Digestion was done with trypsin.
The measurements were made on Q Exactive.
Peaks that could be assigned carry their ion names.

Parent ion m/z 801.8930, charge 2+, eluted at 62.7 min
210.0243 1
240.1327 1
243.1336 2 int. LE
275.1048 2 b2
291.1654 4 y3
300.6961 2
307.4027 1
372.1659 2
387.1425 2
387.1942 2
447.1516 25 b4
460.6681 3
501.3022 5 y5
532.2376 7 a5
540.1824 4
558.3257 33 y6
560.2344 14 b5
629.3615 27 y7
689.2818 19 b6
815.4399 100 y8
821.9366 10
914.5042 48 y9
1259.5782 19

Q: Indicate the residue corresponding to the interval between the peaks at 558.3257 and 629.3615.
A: Spacing 71.0358 -> alanine (A), residue mass 71.0371.

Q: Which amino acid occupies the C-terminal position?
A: Lysine, written K.

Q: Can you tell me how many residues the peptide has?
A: Its length is 15 residues.

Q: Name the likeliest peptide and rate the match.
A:
#1 (-17.03)-QYGDLEVWAGPLSGK [0.99]

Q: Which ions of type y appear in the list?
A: y3, y5, y6, y7, y8 and y9.